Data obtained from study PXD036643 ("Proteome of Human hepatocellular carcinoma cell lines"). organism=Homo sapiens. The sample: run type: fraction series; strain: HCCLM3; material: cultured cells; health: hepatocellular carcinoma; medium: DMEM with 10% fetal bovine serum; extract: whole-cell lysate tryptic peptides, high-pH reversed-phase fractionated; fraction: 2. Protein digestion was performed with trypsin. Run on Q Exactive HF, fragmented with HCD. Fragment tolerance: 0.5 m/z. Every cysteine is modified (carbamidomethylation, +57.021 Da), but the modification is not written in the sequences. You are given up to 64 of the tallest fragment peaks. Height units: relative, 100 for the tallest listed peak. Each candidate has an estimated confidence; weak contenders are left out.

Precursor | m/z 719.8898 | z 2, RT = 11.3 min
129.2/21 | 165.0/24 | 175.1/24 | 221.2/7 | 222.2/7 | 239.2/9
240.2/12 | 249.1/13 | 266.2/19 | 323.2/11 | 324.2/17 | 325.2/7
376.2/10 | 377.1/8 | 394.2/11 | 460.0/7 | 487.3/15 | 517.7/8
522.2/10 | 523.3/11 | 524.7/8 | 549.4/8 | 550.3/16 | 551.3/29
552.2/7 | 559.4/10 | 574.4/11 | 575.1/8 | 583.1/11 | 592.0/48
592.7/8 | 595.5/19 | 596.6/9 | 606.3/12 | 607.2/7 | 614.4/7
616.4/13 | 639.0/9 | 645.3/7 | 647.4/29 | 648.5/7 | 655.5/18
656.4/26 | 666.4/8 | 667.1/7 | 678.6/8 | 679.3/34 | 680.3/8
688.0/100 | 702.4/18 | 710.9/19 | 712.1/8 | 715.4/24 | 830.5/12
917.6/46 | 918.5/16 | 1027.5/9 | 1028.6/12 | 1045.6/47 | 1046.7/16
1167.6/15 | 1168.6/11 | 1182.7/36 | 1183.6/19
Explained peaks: y1 = 175.1; y4 = 487.3; y5 = 616.4; y6 = 715.4; y7 = 830.5; y8 = 917.6; y9 = 1045.6; y9^2 = 523.3; y10 = 1182.7; y10^2 = 592.0; b3 = 394.2; y9-18 = 1027.5; y9-17 = 1028.6; b2-18 = 239.2; b2-17 = 240.2; b3-18 = 376.2; parent-18^2 = 710.9; y8 13C = 918.5; y9 13C = 1046.7; y10 13C = 1183.6
Top hit: KQHQSDVEALKR - high
Explained intensity: 39%
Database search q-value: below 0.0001
Organism: Homo sapiens
Residues whose order the peaks leave open: K1-Q2, A9-K11